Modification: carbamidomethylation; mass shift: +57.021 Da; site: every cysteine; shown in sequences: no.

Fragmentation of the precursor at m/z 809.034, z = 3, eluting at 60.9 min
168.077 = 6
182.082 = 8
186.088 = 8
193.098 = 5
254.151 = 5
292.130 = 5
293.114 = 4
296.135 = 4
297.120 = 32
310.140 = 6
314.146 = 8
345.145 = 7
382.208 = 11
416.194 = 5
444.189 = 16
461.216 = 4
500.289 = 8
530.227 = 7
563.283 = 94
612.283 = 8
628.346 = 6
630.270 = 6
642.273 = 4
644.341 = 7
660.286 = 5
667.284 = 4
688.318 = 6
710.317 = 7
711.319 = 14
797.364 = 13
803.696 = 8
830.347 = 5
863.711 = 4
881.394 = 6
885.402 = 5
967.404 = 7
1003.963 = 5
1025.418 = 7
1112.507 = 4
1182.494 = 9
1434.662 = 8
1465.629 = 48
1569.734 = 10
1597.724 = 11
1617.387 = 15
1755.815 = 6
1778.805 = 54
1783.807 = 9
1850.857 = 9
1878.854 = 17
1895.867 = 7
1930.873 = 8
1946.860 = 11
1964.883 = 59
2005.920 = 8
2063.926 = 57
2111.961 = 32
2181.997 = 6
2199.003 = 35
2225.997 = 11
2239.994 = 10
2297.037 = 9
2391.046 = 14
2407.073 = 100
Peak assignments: 182.082 y1 +Y; 345.145 y2 +Y; 530.227 y4 +QG; 667.284 y5 +H; 830.347 y6 +Y; 967.404 y7 +H; 1182.494 y9 +SQ; 1465.629 y11 +PW; 797.364 y12^2 +K; 1778.805 y14 +GQ; 1964.883 y15 +W; 2111.961 y16 +F; 2239.994 y17 +Q; 2297.037 y18 +G; 186.088 b2 +QG; 314.146 b3 +Q; 461.216 b4 +F; 1895.867 b15; 881.394 y14-NH3^2; 1946.860 y15-H2O; 168.077 b2-H2O; 296.135 b3-H2O; 297.120 b3-NH3; 444.189 b4-NH3; 630.270 b5-NH3; 1878.854 b15-NH3; 2005.920 b16-H2O; 1003.963 b16-NH3^2; 2063.926 b17-NH3; 2225.997 b18-H2O
Ranked matches:
1) QGQFWGQKPWSQHYHQGYY (99%)
Modifications: none | Formula: C115H145N31O29 | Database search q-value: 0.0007 | Protein: Heterogeneous nuclear ribonucleoprotein U (HNRNPU, Q00839) | Taxon: Homo sapiens | Observed mass: 2424.080 Da | Order taken from the database: G6-Q7, P9-W10, S11-Q12, Q16-G17

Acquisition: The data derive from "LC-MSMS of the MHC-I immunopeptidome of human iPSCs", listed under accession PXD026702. Organism(s): Homo sapiens. Sample details: strain: Fibro-iPSC; material: cells; treatment: untreated; extract: MHC class I immunoprecipitation (W6/32). The experiment did not involve protease digestion of the sample. Spectra from Q Exactive HF.